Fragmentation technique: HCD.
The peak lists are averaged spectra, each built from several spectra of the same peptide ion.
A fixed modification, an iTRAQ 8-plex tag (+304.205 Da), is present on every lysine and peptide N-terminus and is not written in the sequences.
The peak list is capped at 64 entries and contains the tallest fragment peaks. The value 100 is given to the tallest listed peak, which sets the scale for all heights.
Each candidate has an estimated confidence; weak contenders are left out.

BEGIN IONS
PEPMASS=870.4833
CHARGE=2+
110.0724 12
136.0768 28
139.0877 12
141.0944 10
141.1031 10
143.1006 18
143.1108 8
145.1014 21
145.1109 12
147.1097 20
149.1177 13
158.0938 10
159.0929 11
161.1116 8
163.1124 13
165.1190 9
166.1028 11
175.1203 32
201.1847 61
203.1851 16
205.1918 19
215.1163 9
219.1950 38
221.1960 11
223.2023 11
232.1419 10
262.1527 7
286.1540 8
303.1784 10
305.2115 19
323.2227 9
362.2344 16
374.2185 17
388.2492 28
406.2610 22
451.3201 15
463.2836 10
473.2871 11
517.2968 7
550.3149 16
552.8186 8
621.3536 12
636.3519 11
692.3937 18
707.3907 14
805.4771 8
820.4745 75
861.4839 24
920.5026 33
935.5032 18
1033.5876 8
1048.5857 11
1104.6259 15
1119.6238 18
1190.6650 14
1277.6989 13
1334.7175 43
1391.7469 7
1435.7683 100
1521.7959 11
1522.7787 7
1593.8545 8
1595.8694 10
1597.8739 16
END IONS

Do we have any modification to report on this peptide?
The answer is no.

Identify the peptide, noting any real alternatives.
TGSAALDLAYVAAGR
Confidence: confident

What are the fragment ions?
| m/z | ion |
|---|---|
| 136.0768 | Y immonium |
| 158.0938 | y1-NH3 |
| 175.1203 | y1 |
| 215.1163 | y2-NH3 |
| 232.1419 | y2 |
| 286.1540 | y3-NH3 |
| 303.1784 | y3 |
| 305.2115 | whole tag |
| 374.2185 | y4 |
| 406.2610 | b1 |
| 463.2836 | b2 |
| 473.2871 | y5 |
| 550.3149 | b3 |
| 621.3536 | b4 |
| 636.3519 | y6 |
| 692.3937 | b5 |
| 707.3907 | y7 |
| 805.4771 | b6 |
| 820.4745 | y8 |
| 861.4839 | prec-H2O++ |
| 920.5026 | b7 |
| 935.5032 | y9 |
| 1033.5876 | b8 |
| 1048.5857 | y10 |
| 1104.6259 | b9 |
| 1119.6238 | y11 |
| 1190.6650 | y12 |
| 1277.6989 | y13 |
| 1334.7175 | y14 |

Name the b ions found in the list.
b1, b2, b3, b4, b5, b6, b7, b8 and b9.

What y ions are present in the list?
y1, y2, y3, y4, y5, y6, y7, y8, y9, y10, y11, y12, y13 and y14.

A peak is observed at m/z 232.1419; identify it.
Identity of m/z 232.1419: y2 - the last 2 residues (GR), charge 1+.